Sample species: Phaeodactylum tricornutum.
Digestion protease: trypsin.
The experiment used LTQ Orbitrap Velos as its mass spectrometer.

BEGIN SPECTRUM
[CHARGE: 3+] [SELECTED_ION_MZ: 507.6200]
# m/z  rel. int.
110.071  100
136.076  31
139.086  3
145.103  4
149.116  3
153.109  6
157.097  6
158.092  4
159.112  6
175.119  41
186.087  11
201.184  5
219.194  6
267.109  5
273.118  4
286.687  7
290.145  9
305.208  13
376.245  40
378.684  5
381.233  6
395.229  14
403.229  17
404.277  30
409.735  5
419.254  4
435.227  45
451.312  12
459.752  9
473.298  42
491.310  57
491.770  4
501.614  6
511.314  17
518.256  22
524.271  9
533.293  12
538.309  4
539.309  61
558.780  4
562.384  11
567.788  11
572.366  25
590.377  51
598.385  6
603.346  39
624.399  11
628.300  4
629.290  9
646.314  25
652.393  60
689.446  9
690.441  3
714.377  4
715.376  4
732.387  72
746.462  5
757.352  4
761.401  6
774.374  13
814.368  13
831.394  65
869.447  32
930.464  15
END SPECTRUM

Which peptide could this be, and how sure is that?
(itraq8)-AYLHEESIVR - near certain

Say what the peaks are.
110.071 imm H; 732.387 y6; 539.309 b2; 652.393 b3; 435.227 y7++; 175.119 y1; 376.245 b1; 603.346 y5; 869.447 y7; 136.076 imm Y; 511.314 a2; 395.229 b4++; 624.399 a3; 567.788 b7++; 524.271 b6++; 459.752 b5++; 501.614 precursor-H2O+++; 267.109 internal HE; 491.770 y8++; 158.092 y1-NH3; 714.377 y6-H2O; 558.780 b7-H2O++

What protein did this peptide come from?
Magnesium-protoporphyrin IX methyltransferase C-terminal domain-containing protein (PTTT1_LOCUS48475, A0A8J9X7X2), residues 218 to 227.

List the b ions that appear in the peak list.
b1, b2, b3, b4, b5, b6 and b7.